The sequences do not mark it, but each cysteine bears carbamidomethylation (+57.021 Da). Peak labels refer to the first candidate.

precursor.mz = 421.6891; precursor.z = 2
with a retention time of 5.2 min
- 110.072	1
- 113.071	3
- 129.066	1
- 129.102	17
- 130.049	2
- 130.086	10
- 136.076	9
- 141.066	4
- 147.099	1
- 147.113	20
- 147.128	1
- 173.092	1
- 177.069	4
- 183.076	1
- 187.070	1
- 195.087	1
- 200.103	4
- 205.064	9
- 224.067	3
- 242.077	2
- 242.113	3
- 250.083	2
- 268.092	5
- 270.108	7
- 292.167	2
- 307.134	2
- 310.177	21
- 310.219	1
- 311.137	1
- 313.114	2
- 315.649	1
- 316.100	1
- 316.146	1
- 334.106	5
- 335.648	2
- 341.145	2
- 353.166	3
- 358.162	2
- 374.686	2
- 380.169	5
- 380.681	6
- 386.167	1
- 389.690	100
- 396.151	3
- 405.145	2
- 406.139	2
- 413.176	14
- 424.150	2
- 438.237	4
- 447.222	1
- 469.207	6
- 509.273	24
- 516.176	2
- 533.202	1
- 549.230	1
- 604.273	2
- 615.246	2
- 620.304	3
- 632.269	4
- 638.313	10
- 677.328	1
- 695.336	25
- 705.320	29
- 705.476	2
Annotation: 147.113 is y1, 310.177 is y2, 438.237 is y3, 509.273 is y4, 638.313 is y5, 695.336 is y6, 205.064 is b2, 334.106 is b3, 405.145 is b4, 533.202 is b5, 129.102 is y1-18, 130.086 is y1-17, 292.167 is y2-18, 620.304 is y5-18, 677.328 is y6-18, 141.066 is b2-64, 270.108 is b3-64, 316.100 is b3-18, 341.145 is b4-64, 469.207 is b5-64, 516.176 is b5-17, 632.269 is b6-64, 177.069 is a2, 389.690 is p-64(2+), 413.176 is p-17(2+), 187.070 is internal-GE, 200.103 is internal-AQ, 386.167 is internal-GEAQ, 136.076 is Imm-Y
Proposed sequence: M(ox)GEAQYK (confident)
PTMs: oxidation on M1; Elemental formula: C35H55N9O13S; Precursor mass error: -0.4 ppm; Intensity explained: 76%; Bonds covered: 6 of 6; Source protein: Flotillin (flot1b, A0A8D3CFD5); Organism: Scophthalmus maximus; Measured neutral mass: 841.364 Da; Order taken from the database: none

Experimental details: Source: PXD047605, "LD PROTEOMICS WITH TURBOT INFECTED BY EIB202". Species sampled: Scophthalmus maximus. Sample details: material: liver lipid droplets; time: 48 hours post-injection; treatment: PBS injection (control). Digestion of the proteins employed trypsin. MS2 spectra: HCD, acquired on Q Exactive HF.